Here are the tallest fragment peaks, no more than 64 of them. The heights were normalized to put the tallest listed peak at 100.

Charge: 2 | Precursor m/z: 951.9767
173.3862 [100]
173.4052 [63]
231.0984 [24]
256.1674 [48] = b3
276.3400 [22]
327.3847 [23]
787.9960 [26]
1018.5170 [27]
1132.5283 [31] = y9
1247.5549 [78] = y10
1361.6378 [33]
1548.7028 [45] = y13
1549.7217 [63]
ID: AAIVSTIDDEWGN[+0.9840]ELIR
Est. probability: 80%
Next best: none
Measured neutral mass: 1901.939 Da

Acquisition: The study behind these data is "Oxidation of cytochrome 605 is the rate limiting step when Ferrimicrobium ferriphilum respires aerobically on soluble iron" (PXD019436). The sample is from Ferrimicrobium acidiphilum DSM 19497. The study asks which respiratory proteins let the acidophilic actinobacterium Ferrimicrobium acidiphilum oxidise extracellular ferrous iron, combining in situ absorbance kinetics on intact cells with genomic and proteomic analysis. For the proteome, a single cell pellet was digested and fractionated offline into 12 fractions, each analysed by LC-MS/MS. Experimental condition: run type: fraction series; strain: DSM 19497; material: cells; fraction: basic reverse phase fraction 07. Proteins were digested with trypsin. Setup: Orbitrap Fusion, HCD.